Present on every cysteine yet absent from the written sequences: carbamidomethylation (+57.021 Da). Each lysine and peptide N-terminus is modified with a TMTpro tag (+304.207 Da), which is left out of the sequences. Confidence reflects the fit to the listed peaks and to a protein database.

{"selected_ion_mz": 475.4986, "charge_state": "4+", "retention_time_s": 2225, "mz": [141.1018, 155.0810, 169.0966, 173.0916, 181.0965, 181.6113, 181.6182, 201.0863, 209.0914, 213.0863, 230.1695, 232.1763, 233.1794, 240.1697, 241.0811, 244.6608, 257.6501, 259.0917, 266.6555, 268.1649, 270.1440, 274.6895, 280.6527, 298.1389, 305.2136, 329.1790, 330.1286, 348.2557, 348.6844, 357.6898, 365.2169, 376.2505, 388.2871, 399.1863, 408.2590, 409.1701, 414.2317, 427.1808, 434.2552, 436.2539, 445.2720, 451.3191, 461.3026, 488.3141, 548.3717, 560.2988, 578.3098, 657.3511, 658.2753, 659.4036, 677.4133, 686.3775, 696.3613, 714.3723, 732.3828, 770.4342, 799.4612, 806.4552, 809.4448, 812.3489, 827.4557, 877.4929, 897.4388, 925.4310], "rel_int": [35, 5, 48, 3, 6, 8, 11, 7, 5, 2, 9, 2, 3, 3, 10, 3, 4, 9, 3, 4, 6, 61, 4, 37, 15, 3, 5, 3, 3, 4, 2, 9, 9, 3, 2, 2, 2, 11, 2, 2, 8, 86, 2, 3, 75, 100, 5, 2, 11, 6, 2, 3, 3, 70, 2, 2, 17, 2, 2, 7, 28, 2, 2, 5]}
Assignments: 451.3191 is y1 +K, 548.3717 is y2 +P, 274.6895 is y2++, 677.4133 is y3 +E, 806.4552 is y4 +E, 877.4929 is y5 +A, 376.2505 is b1 +A, 658.2753 is b3 +S[Phospho]D, 812.3489 is b5 +PG, 925.4310 is b6 +L, 659.4036 is y3-H2O, 445.2720 is b2-H3PO4, 560.2988 is b3-H3PO4, 657.3511 is b4-H3PO4, 714.3723 is b5-H3PO4, 827.4557 is b6-H3PO4, 348.2557 is a1, 897.4388 is a6, 141.1018 is int. PA-CO, 155.0810 is int. PG, 169.0966 is int. PA, 173.0916 is int. AE-CO, 201.0863 is int. AE, 213.0863 is int. DP, 241.0811 is int. EE-H2O, 259.0917 is int. EE, 268.1649 is int. PGL, 298.1389 is int. PAE, 330.1286 is int. AEE, 365.2169 is int. PGLP, 427.1808 is int. PAEE, 436.2539 is int. PGLPA, 305.2136 is intact tag
Sequences that fit:
  AS[Phospho]DPGLPAEEPK (near certain)
Elemental formula: C68[13C]14H134N15[15N]4O29P | Monoisotopic mass: 1897.9684 Da | Precursor mass error: -1.6 ppm | Cleavages seen: 9 of 11 | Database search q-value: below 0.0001 | Organism: Homo sapiens | Order not fixed by the main ion series: S2-D3, P4-G5

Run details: Origin (species): Homo sapiens. Sample details: strain: RPE1; material: cells; tmt mix: wild type and Cdh1 mutant, barasertib and untreated. enzyme=trypsin. Instrument = Orbitrap Eclipse; fragmentation = HCD.